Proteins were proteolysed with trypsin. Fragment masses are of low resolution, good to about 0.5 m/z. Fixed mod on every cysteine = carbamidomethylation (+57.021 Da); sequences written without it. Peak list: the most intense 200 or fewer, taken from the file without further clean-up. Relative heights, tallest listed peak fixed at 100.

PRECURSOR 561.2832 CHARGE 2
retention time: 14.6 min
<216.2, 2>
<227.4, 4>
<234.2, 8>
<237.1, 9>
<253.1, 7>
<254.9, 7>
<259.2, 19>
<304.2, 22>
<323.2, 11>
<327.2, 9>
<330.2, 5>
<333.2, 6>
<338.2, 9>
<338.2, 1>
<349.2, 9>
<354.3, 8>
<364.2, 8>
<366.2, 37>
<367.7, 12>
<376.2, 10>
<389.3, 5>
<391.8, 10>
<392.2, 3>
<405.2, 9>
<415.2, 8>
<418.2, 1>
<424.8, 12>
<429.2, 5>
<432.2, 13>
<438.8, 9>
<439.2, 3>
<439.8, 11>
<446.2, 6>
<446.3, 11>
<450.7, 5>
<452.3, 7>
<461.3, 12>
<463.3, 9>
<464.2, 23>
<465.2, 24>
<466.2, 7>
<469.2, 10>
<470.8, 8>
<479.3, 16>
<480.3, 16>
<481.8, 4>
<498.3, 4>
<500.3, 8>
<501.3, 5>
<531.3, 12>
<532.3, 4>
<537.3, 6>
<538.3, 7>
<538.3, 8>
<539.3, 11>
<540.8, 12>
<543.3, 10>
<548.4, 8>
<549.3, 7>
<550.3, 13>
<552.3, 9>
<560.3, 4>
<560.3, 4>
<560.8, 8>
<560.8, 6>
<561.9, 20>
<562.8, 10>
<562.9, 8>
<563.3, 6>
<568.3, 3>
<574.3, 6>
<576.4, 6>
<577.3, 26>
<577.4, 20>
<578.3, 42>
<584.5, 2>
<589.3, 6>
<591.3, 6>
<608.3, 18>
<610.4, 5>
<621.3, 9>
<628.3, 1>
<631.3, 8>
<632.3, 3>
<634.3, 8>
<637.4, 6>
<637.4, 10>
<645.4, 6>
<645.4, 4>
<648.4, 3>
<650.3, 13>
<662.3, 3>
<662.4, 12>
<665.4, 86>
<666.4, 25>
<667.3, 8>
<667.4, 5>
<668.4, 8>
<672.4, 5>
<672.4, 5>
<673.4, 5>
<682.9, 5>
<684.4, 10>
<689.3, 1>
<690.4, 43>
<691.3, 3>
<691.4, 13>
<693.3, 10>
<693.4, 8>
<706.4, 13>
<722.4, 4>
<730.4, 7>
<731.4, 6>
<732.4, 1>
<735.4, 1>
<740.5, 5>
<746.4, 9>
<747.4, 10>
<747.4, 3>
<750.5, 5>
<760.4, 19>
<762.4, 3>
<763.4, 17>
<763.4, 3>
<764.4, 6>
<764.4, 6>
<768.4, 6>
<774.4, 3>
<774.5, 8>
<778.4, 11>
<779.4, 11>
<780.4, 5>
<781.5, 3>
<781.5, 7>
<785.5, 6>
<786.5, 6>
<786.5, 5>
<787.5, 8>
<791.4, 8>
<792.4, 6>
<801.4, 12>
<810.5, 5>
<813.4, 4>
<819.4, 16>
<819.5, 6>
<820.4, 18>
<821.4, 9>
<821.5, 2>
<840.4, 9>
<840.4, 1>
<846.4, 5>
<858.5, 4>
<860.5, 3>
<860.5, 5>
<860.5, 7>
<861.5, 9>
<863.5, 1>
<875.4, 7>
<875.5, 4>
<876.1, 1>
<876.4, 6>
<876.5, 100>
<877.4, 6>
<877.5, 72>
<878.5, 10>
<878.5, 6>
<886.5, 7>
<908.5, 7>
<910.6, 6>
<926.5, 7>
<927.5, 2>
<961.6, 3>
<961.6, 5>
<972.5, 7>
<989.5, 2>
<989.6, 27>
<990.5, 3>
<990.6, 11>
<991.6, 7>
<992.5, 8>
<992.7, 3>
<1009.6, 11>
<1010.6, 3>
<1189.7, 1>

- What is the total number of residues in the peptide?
  Length: 10 residues.

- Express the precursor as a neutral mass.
  With 1.00728 as the proton mass, (m/z − 1.00728) × 2 = 1120.552 Da.

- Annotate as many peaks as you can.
  432.2 → y4
910.6 → y8
349.2 → b3 +NPH
464.2 → b4 +D
577.3 → b5 +I
690.4 → b6 +I
819.4 → b7 +E
876.5 → b8 +G
989.6 → b9 +I
415.2 → y4-NH3
446.3 → b4-H2O
672.4 → b6-H2O
801.4 → b7-H2O
858.5 → b8-H2O
972.5 → b9-NH3
552.3 → parent-H2O++
691.3 → b6 M+1
877.4 → b8 M+1

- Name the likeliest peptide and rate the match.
  NPHDIIEGIN
ID confidence: confident
Next best: none

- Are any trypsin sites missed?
  No, none.

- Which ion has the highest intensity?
  That's b8 at m/z 876.5, in other words the first 8 residues (NPHDIIEG), charge 1+.

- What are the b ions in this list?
  b3, b4, b5, b6, b7, b8 and b9.